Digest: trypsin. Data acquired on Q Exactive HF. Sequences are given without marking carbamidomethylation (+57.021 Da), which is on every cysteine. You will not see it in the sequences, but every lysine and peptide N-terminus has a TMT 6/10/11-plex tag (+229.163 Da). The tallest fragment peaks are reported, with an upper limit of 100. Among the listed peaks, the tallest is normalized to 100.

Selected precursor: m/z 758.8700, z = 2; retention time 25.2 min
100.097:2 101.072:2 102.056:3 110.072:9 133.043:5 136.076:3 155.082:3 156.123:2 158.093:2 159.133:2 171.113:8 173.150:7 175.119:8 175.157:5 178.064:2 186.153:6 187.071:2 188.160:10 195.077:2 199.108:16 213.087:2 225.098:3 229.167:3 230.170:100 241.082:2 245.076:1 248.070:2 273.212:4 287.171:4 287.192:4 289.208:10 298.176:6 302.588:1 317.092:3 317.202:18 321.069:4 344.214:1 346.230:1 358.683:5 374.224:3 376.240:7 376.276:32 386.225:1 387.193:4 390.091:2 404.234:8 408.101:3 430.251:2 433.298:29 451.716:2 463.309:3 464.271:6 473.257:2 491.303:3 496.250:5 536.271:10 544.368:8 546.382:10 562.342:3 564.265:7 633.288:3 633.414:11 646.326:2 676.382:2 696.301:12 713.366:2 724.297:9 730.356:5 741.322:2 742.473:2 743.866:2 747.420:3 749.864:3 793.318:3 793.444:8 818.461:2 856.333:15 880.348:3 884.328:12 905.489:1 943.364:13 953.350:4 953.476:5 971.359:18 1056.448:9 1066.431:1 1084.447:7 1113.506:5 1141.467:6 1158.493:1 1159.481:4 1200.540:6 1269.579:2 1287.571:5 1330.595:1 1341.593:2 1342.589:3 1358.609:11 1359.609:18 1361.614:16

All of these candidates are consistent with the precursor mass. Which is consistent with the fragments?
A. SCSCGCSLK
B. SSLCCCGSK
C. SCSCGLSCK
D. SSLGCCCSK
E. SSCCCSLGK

SSCCCSLGK, listed as E.

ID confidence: 0.99
Labelled peaks: 376.276 [y1], 433.298 [y2], 546.382 [y3], 633.414 [y4], 793.444 [y5], 953.476 [y6], 1113.506 [y7], 1200.540 [y8], 317.202 [b1], 404.234 [b2], 564.265 [b3], 724.297 [b4], 884.328 [b5], 971.359 [b6], 1084.447 [b7], 1141.467 [b8], 386.225 [b2-H2O], 953.350 [b6-H2O], 1066.431 [b7-H2O], 289.208 [a1], 376.240 [a2], 536.271 [a3], 696.301 [a4], 856.333 [a5], 943.364 [a6], 1056.448 [a7], 749.864 [precursor-H2O++], 390.091 [SCC-H2O internal], 408.101 [SCC internal], 133.043 [imm(C(cam))], 230.170 [tag ion]